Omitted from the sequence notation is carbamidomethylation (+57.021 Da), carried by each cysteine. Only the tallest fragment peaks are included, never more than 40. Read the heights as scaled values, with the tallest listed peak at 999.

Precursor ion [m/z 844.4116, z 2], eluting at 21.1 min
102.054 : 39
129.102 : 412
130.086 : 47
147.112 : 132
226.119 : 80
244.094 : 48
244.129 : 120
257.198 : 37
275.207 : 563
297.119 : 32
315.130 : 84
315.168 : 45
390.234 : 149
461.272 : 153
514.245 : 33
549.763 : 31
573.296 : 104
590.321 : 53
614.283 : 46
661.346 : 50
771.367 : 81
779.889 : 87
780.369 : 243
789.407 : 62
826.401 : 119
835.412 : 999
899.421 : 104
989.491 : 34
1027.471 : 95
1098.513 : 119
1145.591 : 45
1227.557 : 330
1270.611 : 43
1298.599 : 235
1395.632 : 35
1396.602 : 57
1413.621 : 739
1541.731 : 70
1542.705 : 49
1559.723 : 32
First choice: ENALDRAEQAEADKK (prob. 0.50) / ENAIDRAEQAEADKK (prob. 0.50)
I/L variants: identical fragment masses.
Precursor neutral mass: 1686.809 Da
What each peak is (top candidate): 102.05 a1; 129.10 y1-18; 130.09 y1-17; 147.11 y1; 244.09 b2; 244.13 internal DK; 257.20 y2-18; 275.21 y2; 297.12 b3-18; 315.13 b3; 315.17 internal ADK; 390.23 y3; 461.27 y4; 514.25 b9^2; 549.76 b10^2; 573.30 y10^2; 590.32 y5; 614.28 b11^2; 661.35 y6; 771.37 b14^2; 779.89 y14^2; 789.41 y7; 835.41 parent-18^2; 899.42 b8; 989.49 y9; 1027.47 b9; 1098.51 b10; 1145.59 y10; 1227.56 b11; 1298.60 b12; 1395.63 b13-18; 1396.60 b13-17; 1413.62 b13; 1541.73 b14

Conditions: Organism of origin: Homo sapiens. Proteins were subjected to digestion with trypsin. Acquired with HCD fragmentation.